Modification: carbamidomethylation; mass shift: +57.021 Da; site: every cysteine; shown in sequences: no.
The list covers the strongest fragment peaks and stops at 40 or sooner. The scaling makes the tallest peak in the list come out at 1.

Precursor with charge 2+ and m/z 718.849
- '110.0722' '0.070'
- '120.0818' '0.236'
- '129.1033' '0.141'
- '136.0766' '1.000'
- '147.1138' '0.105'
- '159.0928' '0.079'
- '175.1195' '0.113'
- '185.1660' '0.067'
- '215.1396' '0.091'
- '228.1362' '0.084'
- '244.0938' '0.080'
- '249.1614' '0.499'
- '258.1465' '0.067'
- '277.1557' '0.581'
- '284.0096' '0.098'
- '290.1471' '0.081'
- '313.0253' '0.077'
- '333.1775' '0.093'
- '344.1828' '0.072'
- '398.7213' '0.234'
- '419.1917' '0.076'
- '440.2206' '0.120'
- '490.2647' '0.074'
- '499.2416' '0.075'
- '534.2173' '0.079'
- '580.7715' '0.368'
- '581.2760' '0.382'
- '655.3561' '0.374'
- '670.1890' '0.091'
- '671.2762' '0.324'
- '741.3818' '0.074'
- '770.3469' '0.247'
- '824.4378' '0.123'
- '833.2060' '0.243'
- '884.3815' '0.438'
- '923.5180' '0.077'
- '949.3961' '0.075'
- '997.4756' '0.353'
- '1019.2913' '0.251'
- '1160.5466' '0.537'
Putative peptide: YLYLNVHDEDR
How sure: 0.99
Theoretical neutral mass: 1435.6732 Da
Measured neutral mass: 1435.683 Da
Residues the ladder does not order: Y1-L2
Fragment annotation: immonium H 110.07; immonium Y 136.08; y1 175.12; int. LN 228.14; a2 249.16; b2 277.16; y2 290.15; y3 419.19; b3 440.22; int. YLNV 490.26; y8++ 499.24; y4 534.22; y9++ 580.77; y9++ isotope 581.28; y5 671.28; y6 770.35; y7 884.38; y8 997.48; y9 1160.55

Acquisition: This sample is of Homo sapiens origin. Fragmentation by HCD.